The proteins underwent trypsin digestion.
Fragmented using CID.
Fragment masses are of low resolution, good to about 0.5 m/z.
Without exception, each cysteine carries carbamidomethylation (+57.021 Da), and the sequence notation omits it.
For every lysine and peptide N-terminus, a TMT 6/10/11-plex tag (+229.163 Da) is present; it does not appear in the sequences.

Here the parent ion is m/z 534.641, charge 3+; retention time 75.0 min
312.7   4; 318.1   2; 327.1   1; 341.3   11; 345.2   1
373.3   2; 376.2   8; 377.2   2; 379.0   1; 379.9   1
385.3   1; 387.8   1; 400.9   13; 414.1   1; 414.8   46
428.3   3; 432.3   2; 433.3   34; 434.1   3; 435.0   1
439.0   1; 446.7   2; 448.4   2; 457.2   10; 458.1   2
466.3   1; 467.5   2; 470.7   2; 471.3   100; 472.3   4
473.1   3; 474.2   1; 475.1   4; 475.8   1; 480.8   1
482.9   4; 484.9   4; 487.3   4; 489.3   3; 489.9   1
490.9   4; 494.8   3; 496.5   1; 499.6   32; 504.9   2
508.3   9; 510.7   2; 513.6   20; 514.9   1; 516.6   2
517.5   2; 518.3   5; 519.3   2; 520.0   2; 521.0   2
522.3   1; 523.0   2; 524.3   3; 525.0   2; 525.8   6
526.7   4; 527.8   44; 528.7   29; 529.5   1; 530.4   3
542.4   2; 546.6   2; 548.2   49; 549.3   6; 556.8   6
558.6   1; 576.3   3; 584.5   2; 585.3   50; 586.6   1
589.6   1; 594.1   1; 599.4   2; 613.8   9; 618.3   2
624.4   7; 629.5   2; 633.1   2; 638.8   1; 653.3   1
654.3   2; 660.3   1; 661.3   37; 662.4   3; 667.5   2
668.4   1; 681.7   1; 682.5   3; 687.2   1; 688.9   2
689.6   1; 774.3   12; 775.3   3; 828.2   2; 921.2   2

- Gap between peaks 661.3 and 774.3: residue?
  The distance between the peaks is 113.0, which fits the residue mass of leucine or isoleucine (L/I), 113.1.

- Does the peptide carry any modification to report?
  No reportable modification.

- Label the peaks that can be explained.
  - 376.2: y1
- 433.3: y2
- 548.2: y3
- 661.3: y4
- 774.3: y5
- 487.3: b3
- 624.4: b4
- 341.3: b5²⁺
- 414.8: b6²⁺
- 471.3: b7²⁺
- 527.8: b8²⁺
- 585.3: b9²⁺
- 613.8: b10²⁺
- 377.2: y1 M+1
- 434.1: y2 M+1
- 662.4: y4 M+1
- 775.3: y5 M+1

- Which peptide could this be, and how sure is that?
  DAAHGFLLDGK (prob. 99%)

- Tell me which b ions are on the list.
  b3, b4, b5, b6, b7, b8, b9 and b10.

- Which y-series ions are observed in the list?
  y1, y2, y3, y4 and y5.

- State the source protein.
  Serine/threonine-protein kinase 11-interacting protein (Stk11ip, Q3TAA7), residues 311 to 321.